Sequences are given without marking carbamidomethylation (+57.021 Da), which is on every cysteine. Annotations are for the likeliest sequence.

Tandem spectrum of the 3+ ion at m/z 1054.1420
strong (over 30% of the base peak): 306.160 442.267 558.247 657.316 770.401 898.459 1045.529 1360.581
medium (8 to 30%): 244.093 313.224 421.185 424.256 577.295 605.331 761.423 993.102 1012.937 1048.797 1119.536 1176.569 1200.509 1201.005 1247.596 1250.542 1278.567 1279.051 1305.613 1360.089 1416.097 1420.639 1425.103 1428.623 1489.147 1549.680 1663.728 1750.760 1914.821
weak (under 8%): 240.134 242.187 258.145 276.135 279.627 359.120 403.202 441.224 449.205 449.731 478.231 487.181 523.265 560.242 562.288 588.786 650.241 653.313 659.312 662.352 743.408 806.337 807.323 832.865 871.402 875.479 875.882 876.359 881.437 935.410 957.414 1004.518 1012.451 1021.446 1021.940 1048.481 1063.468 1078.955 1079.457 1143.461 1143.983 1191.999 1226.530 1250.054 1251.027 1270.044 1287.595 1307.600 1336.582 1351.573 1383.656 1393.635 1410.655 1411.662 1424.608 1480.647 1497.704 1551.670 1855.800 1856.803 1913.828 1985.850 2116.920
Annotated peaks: y(2)+ at 306.160; y(3)+ at 421.185; y(4)+ at 558.247; y(4)++ at 279.627; y(5)+ at 657.316; y(6)+ at 770.401; y(7)+ at 898.459; y(7)++ at 449.731; y(8)+ at 1045.529; y(8)++ at 523.265; y(9)+ at 1176.569; y(9)++ at 588.786; y(10)+ at 1305.613; y(10)++ at 653.313; y(11)+ at 1420.639; y(12)+ at 1549.680; y(13)+ at 1663.728; y(14)+ at 1750.760; y(14)++ at 875.882; y(15)+ at 1913.828; y(15)++ at 957.414; y(16)++ at 1021.446; y(17)++ at 1078.955; y(19)++ at 1200.509; y(22)++ at 1360.089; y(23)++ at 1424.608; b(3)+ at 313.224; b(4)+ at 442.267; b(5)+ at 605.331; b(6)+ at 662.352; b(7)+ at 761.423; b(9)+ at 1004.518; b(10)+ at 1119.536; b(11)+ at 1247.596; b(12)+ at 1410.655; b(13)+ at 1497.704; b(16)+ at 1855.800; y(7)-NH3+ at 881.437; y(7)-NH3++ at 441.224; y(10)-H2O+ at 1287.595; y(16)-NH3++ at 1012.937; y(19)-NH3++ at 1191.999; y(21)-NH3++ at 1270.044; y(22)-NH3++ at 1351.573; y(23)-NH3++ at 1416.097; b(4)-H2O+ at 424.256; b(7)-H2O+ at 743.408; b(12)-NH3+ at 1393.635; int. KE-H2O at 240.134; int. LK at 242.187; int. NE at 244.093; int. KE at 258.145; int. FQ at 276.135; int. NED at 359.120; int. EYGV at 449.205; int. KEYG at 478.231; int. NEDQ at 487.181; y(16)++ isotope at 1021.940; y(17)++ isotope at 1079.457; y(19)++ isotope at 1201.005; b(12)+ isotope at 1411.662; y(23)++ isotope at 1425.103; b(16)+ isotope at 1856.803; y(15)+ isotope at 1914.821
Leading candidate: ALKEYGVNEDQYSNEDEMFQLVHDMR [99%]
PTMs: none
Chemical formula: C135H202N36O48S2
Theoretical neutral mass: 3159.3914 Da
Precursor error: +4.0 ppm
Backbone bonds with an ion: 21 of 25
Taxon: Staphylococcus aureus
Neutral mass: 3159.404 Da

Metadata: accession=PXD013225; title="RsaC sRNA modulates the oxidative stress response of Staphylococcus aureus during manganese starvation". Organism: Staphylococcus aureus. Sample details: material: cytoplasmic proteins; method: label-free nanoLC-MS/MS. Peptides were produced with trypsin as the protease.